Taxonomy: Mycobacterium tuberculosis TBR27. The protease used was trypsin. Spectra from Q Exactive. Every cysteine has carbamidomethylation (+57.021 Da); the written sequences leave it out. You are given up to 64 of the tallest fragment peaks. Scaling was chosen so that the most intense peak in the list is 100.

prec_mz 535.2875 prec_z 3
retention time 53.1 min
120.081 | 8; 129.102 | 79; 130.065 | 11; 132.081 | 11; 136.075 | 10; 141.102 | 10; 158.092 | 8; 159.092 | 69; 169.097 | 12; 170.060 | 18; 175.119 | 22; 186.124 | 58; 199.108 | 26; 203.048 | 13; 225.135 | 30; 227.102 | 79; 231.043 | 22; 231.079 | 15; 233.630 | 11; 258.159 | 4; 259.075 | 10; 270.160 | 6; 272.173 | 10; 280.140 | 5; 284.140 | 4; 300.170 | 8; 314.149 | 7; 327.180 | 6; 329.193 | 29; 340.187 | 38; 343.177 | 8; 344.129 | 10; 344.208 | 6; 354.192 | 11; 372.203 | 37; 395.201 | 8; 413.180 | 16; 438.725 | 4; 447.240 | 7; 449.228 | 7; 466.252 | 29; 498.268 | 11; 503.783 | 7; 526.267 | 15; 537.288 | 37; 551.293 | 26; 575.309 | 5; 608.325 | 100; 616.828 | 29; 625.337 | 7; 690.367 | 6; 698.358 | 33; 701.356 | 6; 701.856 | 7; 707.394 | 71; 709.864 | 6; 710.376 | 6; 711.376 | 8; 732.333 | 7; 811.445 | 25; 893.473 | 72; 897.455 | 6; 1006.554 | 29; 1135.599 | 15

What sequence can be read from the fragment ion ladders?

The 3+ precursor at m/z 535.2875 corresponds to a neutral mass of 1602.841 Da.

The y ladder begins at 19.018 (water plus a proton) and is read from the C-terminus:
y1 175.119: +156.101 = R
y2 272.173: +97.054 = P
y3 329.193: +57.020 = G
y4 466.252: +137.059 = H
y5 537.288: +71.036 = A
y6 608.325: +71.037 = A
y7 707.394: +99.069 = V
y8 893.473: +186.079 = W
y9 1006.554: +113.081 = L/I
y10 1135.599: +129.045 = E
Mass difference, last y ion to MH+: 468.25 = a gap that this step does not resolve

b ladder from the N-terminus, baseline proton = 1.007:
b2 186.124: +185.117 = a mass that would fit G + K
b3 372.203: +186.079 = W
b ion 711.376: +339.173 = a gap that this step does not resolve
b ion 897.455: +186.079 = W

Across the two ladders, b 372.203 to the complement of y 1135.599: 97.05 = P

Together the steps give {185.117}WPELWVAAHGPR, with each open stretch written as its mass. Any L could be I.

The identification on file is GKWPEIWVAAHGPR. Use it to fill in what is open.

185.117: GK, 185.116 by calculation
Its calculated mass is 1602.842 Da, and the precursor gives 1602.841.

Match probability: 99%
Identified fragments: 158.092 -> y1-NH3, 159.092 -> W immonium, 169.097 -> b2-NH3, 175.119 -> y1, 186.124 -> b2, 199.108 -> int(PE-CO), 227.102 -> int(PE), 233.630 -> y4^2, 272.173 -> y2, 280.140 -> int(AAH), 284.140 -> int(WP), 300.170 -> int(IW), 329.193 -> y3, 340.187 -> int(PEI), 344.208 -> a3, 372.203 -> b3, 413.180 -> int(WPE), 438.725 -> y8-NH3^2, 447.240 -> y8^2, 466.252 -> y4, 503.783 -> y9^2, 526.267 -> int(WPEI), 537.288 -> y5, 608.325 -> y6, 616.828 -> y11^2, 625.337 -> int(PEIWV), 690.367 -> y7-NH3, 701.356 -> y12-NH3^2, 701.856 -> y12-NH3^2 M+1, 707.394 -> y7, 709.864 -> y12^2, 710.376 -> y12^2 M+1, 711.376 -> b6, 893.473 -> y8, 897.455 -> b7, 1006.554 -> y9, 1135.599 -> y10